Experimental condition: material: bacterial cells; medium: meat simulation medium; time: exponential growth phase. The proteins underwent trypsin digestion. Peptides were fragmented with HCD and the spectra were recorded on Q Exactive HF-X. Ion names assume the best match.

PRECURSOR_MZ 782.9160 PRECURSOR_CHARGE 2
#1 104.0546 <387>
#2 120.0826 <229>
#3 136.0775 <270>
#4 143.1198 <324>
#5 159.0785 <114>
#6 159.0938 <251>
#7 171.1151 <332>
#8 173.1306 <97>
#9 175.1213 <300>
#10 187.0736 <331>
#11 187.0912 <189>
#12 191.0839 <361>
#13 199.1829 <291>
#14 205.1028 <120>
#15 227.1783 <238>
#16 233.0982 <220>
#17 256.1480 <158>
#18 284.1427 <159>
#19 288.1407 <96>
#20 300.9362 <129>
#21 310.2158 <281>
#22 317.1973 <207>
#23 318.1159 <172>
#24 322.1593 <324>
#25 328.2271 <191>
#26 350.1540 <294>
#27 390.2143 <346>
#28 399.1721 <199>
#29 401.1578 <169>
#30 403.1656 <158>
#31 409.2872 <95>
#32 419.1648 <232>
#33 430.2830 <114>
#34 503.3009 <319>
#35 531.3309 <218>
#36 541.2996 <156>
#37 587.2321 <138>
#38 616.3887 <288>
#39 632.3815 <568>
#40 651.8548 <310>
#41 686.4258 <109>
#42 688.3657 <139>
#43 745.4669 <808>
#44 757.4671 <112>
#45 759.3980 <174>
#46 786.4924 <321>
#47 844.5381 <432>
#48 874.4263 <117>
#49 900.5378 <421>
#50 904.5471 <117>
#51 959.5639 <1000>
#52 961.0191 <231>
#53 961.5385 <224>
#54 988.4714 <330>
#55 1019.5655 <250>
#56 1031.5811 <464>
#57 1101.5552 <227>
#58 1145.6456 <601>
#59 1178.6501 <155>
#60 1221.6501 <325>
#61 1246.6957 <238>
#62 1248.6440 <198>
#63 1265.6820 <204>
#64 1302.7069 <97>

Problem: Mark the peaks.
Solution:
175.1213 → y1
390.2143 → y3
503.3009 → y4
616.3887 → y5
786.4924 → y7
900.5378 → y8
1031.5811 → y9
1178.6501 → y10
1265.6820 → y11
171.1151 → b2
143.1198 → a2
104.0546 → M immonium
120.0826 → F immonium

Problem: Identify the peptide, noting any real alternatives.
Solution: GLESFMNGLIISQR
Est. probability: 90%
Other contenders: none found
Probable second peptide in the scan: MMPWDFAAGQVLAK (2+, m/z 782.90): y7 686.4258, y8 757.4671, y10 1019.5655, y12 1302.7069